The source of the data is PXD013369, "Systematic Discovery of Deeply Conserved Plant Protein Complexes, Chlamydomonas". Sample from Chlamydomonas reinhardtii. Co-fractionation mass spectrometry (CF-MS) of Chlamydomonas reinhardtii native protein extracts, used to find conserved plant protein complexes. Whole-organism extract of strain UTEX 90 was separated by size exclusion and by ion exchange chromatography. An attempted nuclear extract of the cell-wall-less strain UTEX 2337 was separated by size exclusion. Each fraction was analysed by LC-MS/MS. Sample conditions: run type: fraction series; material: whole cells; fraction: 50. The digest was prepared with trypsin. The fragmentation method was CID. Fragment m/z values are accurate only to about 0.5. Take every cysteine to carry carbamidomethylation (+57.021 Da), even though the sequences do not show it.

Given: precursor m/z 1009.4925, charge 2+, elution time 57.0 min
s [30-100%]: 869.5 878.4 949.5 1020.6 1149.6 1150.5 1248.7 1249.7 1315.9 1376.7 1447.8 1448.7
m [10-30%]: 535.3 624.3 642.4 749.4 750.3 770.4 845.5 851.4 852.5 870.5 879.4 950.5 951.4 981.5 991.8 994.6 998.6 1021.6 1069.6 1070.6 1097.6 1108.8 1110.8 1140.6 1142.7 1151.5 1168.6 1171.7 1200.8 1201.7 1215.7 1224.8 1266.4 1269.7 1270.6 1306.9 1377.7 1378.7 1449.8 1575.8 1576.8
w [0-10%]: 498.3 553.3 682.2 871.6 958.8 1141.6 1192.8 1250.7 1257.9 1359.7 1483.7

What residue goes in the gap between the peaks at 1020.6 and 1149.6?
Gap of 129.0 observed, consistent with residue mass 129.0 for glutamate (E).

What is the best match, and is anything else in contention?
EAELQAQVEAAEDVMSGLK
Conf.: very high
Alternatives: none found

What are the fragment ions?
y5+ = 535.3; b5-H2O+ = 553.3; b6-H2O+ = 624.3; b6+ = 642.4; y7+ = 749.4; y7+ M+1 = 750.3; b7+ = 770.4; b8-H2O+ = 851.4; b8+ = 869.5; b8+ M+1 = 870.5; y8+ = 878.4; y8+ M+1 = 879.4; y9+ = 949.5; y9+ M+1 = 950.5; b9-NH3+ = 981.5; b9+ = 998.6; y10+ = 1020.6; y10+ M+1 = 1021.6; b10+ = 1069.6; b10+ M+1 = 1070.6; b11+ = 1140.6; b11+ M+1 = 1141.6; y11+ = 1149.6; y11+ M+1 = 1150.5; y12+ = 1248.7; y12+ M+1 = 1249.7; b12+ = 1269.7; b12+ M+1 = 1270.6; y13-NH3+ = 1359.7; y13+ = 1376.7; y13+ M+1 = 1377.7; y14+ = 1447.8; y14+ M+1 = 1448.7; b14+ = 1483.7; y15+ = 1575.8; y15+ M+1 = 1576.8

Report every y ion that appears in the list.
y5, y7, y8, y9, y10, y11, y12, y13, y14 and y15.

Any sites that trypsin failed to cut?
No missed sites.